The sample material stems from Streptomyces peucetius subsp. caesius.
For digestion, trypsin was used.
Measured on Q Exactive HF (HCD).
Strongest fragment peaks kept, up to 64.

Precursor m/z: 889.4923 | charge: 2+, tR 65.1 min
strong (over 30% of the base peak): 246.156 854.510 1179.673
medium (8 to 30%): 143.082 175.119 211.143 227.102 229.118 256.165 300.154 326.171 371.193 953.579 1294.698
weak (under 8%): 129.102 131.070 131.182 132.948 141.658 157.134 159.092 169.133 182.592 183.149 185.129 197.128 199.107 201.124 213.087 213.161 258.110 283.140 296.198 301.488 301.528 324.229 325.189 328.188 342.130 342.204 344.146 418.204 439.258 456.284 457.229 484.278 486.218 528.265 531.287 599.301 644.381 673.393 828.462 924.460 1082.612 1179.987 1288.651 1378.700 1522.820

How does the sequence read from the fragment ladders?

From precursor m/z 889.4923 and charge 2+, the neutral mass comes to 1776.970 Da.

The y series is read from the C-terminus and starts from water plus a proton (19.018):
y1 175.119: +156.101 = R
y2 246.156: +71.037 = A
y4 418.204: +172.048 = possibly D + G (order not shown)
y5 531.287: +113.083 = L/I
y(n) 854.510: +323.223 = a gap, left open
y(n) 953.579: +99.069 = V
y(n) 1082.612: +129.033 = E
y(n) 1179.673: +97.061 = P
y(n) 1294.698: +115.025 = D
y(n) 1522.820: +228.122 = possibly D + L/I, or E + V (order not shown)
From the last y ion to the whole peptide (MH+): 255.16 = possibly R + V (order not shown)

b ions read from the N-terminal end; the starting point is a proton (1.007):
b2 143.082: +142.075 = tentatively A + A
b3 256.165: +113.083 = L/I
b4 371.193: +115.028 = D
b5 484.278: +113.085 = L/I
b6 599.301: +115.023 = D
b(n) 924.460: +325.159 = a gap, left open

Result: [gap 142.075]LDLDPEV[gap 323.223]L[gap 172.048]AR, incomplete where a mass is shown. L is written for L/I.

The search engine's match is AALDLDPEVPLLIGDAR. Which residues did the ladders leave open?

AA weighs 142.074, for the gap of 142.075.
PLL weighs 323.221, for the gap of 323.223.
GD weighs 172.048, for the gap of 172.048.
Total: 1776.962 Da calculated, 1776.970 Da from the precursor.

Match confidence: 0.99
Annotation:
* 1179.673 = y11
* 854.510 = y8
* 246.156 = y2
* 371.193 = b4
* 229.118 = LD internal
* 1294.698 = y12
* 300.154 = ALD internal
* 143.082 = b2
* 227.102 = PE internal
* 256.165 = b3
* 211.143 = PL internal
* 953.579 = y9
* 326.171 = LDP internal
* 175.119 = y1
* 457.229 = LDLD internal
* 344.146 = DLD internal
* 599.301 = b6
* 418.204 = y4
* 185.129 = AL internal
* 484.278 = b5
* 157.134 = AL-CO internal
* 201.124 = LD-CO internal
* 183.149 = PL-CO internal
* 456.284 = a5
* 531.287 = y5
* 324.229 = PLL internal
* 1522.820 = y14
* 1082.612 = y10
* 342.130 = DPE internal
* 197.128 = VP internal
* 213.087 = DP internal
* 342.204 = LDL internal
* 169.133 = VP-CO internal
* 924.460 = b9
* 439.258 = EVPL internal
* 199.107 = PE-CO internal